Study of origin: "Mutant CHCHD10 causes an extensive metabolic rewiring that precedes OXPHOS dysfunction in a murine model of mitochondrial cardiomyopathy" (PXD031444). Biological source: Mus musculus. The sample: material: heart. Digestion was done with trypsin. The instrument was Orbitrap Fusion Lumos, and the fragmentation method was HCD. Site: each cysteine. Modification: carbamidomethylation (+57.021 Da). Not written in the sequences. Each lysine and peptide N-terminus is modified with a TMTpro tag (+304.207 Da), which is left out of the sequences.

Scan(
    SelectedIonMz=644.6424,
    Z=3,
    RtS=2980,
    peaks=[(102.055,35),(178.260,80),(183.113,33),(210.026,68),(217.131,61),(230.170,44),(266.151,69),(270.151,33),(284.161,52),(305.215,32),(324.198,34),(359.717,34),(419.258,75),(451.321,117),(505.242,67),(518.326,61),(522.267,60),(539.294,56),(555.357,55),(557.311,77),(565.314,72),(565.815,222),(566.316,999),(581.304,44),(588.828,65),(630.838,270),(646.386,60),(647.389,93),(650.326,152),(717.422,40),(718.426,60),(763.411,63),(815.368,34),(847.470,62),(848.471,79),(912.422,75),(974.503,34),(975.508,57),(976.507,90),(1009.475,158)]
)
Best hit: GCQLCPPYGSEGFR
Conf.: fairly high, 90%
Could also be: -
Calculated mass: 1930.8990 Da
Error: +3.3 ppm
Matched intensity: 18%
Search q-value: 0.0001
Protein's organism: Mus musculus
Observed mass: 1930.905 Da
Interpreted peaks:
y(9)+	1009.475
b(3)+	650.326
y(8)+	912.422
y(9)++	505.242
b(4)+	763.411
b(2)+	522.267
Imm-E	102.055
y(7)+	815.368
whole tag	305.215